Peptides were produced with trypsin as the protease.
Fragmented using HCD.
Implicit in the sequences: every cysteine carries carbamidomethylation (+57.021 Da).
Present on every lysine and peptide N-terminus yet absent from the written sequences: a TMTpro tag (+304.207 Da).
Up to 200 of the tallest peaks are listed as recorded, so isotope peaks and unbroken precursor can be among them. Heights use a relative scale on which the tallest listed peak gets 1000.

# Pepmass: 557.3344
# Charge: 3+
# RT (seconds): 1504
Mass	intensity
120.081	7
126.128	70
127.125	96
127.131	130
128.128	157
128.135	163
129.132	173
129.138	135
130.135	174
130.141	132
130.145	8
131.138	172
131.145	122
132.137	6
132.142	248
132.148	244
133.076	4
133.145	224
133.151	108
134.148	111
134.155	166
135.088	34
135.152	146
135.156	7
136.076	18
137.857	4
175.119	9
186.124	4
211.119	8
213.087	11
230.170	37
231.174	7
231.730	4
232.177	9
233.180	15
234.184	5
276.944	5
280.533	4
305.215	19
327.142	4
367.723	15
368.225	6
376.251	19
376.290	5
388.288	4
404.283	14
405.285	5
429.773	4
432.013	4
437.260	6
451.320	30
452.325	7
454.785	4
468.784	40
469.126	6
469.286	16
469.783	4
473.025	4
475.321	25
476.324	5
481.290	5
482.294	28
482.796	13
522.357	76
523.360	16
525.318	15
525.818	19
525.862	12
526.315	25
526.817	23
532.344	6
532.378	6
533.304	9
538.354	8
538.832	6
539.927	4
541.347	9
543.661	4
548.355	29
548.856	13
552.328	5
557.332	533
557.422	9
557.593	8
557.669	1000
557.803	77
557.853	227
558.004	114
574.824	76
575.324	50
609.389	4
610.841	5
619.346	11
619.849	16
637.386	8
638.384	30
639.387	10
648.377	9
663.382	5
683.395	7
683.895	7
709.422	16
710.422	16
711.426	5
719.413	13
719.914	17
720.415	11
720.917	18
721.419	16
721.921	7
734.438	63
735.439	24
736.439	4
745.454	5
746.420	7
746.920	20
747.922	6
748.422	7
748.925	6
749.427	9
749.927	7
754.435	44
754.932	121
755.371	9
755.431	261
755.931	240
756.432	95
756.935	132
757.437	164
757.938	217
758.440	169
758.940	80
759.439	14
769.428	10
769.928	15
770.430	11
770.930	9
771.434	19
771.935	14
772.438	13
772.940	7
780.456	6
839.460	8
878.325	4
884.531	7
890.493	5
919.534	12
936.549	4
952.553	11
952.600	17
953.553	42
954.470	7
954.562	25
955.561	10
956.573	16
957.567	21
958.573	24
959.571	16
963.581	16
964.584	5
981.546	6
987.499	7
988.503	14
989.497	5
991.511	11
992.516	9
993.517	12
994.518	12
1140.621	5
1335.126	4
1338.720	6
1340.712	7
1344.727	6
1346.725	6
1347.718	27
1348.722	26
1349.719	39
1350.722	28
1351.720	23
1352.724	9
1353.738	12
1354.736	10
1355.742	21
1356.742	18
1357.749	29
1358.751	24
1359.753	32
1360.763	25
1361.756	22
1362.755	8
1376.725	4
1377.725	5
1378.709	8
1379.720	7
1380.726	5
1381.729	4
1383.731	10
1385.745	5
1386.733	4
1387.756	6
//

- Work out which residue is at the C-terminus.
  Lysine, K.

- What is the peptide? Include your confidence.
  AVYAARPDAK
Chance of being right: 0.99
Close rivals: -

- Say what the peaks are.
  reporter: 126.128
reporter: 127.125
reporter: 127.131
reporter: 128.128
reporter: 128.135
reporter: 129.132
reporter: 129.138
reporter: 130.135
reporter: 130.141
reporter: 130.145
reporter: 131.138
reporter: 131.145
reporter: 132.137
reporter: 132.142
reporter: 132.148
reporter: 133.145
reporter: 133.151
reporter: 134.148
reporter: 134.155
reporter: 135.152
reporter: 135.156
imm. Y: 136.076
cleaved tag: 305.215
y4^2: 367.723
y4^2 iso1: 368.225
b1: 376.251
y5-17^2: 437.260
y1: 451.320
y1 iso1: 452.325
b6^2: 468.784
b6^2 iso1: 469.286
b6^2 iso2: 469.783
b2: 475.321
b2 iso1: 476.324
y6^2: 481.290
y2: 522.357
y2 iso1: 523.360
prec^3: 557.332
prec^3 iso1: 557.669
prec^3 iso2: 558.004
b8^2: 574.824
b8^2 iso1: 575.324
y3: 637.386
b3: 638.384
b3 iso1: 639.387
b4: 709.422
y4: 734.438
y4 iso1: 735.439
y4 iso2: 736.439
b5: 780.456
b6-17: 919.534

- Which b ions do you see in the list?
  b1, b2, b3, b4, b5, b6 and b8.